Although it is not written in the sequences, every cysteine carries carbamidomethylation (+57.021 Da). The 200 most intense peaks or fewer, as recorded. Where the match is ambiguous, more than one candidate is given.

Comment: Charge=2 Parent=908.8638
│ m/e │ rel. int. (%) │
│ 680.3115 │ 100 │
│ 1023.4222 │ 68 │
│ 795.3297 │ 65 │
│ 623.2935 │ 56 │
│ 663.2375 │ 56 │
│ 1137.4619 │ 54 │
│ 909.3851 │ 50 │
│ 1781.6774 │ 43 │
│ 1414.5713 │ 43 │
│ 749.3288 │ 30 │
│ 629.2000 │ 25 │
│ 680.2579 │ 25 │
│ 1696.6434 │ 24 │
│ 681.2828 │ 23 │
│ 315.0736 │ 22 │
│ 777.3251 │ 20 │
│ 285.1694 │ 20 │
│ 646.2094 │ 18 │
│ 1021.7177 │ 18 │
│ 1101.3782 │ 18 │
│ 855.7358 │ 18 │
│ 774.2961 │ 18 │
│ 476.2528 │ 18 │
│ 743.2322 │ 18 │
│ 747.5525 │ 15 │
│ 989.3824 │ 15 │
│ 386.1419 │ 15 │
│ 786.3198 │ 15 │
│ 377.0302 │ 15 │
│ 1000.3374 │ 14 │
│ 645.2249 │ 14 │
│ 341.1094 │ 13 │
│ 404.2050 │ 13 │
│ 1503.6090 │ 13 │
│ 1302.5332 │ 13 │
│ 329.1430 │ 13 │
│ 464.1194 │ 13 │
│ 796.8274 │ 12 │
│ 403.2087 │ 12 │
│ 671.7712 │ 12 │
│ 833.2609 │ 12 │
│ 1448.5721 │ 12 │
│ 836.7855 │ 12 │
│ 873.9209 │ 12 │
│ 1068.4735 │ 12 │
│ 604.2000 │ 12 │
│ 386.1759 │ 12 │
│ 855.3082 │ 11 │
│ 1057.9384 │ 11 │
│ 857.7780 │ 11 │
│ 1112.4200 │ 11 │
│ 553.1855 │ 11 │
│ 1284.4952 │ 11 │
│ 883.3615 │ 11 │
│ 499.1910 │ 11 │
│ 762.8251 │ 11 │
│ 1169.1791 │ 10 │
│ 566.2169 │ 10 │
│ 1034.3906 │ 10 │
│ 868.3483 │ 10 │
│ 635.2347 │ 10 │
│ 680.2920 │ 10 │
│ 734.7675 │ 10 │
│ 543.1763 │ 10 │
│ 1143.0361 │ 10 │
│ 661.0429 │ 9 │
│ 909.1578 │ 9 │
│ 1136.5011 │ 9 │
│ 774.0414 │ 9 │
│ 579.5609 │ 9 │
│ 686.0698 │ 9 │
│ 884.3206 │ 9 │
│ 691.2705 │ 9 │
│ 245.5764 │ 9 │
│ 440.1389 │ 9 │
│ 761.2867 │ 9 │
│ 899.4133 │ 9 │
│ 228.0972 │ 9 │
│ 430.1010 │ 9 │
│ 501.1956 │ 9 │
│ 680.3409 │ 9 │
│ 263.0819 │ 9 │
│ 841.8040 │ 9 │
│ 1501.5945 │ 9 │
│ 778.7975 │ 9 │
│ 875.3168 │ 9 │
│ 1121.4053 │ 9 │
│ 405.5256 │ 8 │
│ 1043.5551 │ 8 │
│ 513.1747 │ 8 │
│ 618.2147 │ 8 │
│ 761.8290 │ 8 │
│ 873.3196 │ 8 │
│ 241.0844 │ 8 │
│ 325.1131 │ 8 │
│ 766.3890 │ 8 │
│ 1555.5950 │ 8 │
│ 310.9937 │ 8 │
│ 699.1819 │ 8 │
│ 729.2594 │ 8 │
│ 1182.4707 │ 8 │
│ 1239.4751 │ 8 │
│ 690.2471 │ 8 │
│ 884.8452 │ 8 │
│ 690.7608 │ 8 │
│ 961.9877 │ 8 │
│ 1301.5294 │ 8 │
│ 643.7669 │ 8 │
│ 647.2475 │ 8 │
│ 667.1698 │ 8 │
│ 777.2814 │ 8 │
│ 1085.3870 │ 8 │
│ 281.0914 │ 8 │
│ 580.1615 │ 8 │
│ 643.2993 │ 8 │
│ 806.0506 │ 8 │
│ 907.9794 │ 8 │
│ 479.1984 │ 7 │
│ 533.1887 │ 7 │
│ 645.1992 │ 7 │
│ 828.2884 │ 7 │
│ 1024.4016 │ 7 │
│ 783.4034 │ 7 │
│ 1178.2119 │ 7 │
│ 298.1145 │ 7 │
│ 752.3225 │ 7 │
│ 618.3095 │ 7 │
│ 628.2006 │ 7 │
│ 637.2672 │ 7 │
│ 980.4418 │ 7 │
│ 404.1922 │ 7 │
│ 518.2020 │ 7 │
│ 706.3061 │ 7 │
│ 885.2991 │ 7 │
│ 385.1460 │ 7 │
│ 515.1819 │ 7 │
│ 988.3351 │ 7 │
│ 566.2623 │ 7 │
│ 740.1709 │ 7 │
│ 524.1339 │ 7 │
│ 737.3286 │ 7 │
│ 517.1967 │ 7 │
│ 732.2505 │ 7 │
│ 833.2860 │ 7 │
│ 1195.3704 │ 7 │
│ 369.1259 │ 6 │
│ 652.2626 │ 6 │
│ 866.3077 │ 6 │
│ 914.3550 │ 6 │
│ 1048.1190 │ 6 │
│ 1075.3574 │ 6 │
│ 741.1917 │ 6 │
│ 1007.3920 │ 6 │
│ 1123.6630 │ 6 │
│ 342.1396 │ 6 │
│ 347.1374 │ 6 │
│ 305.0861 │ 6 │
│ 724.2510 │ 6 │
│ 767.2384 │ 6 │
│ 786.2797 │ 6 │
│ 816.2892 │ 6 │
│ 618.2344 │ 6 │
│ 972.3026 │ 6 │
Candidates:
#1 NNSSNYNNNN(+0.98)GGYNGGR - high
Modified residues: deamidation on N10 | Cleavages seen: 10 of 16 | From protein: ATP-dependent RNA helicase DED1 (DED1, P06634) | Residues: 35-51 | Taxon: Saccharomyces cerevisiae | Neutral mass: 1815.713 Da | Residues whose order the peaks leave open: N1-S3, N14-R17
Peak assignments: b3-H2O+ at 298.1145, b4-H2O+ at 385.1460, y4-NH3+ at 386.1759, y4+ at 403.2087, b5-H2O+ at 499.1910, b5+ at 517.1967, y5+ at 566.2623, y6+ at 623.2935, a6+ at 652.2626, b6-NH3+ at 663.2375, b6+ at 680.2579, y7+ at 680.3115, b7-NH3+ at 777.2814, y15-NH3++ at 786.3198, y8+ at 795.3297, y10+ at 1023.4222, y11+ at 1137.4619, y13+ at 1414.5713, y14+ at 1501.5945

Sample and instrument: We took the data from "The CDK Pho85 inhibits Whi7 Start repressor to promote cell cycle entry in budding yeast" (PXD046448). Source organism: Saccharomyces cerevisiae. Experimental condition: genotype: pho85 deletion; method: TiO2 phospho enrichment, timsTOF Flex ddaPASEF. Digest: trypsin.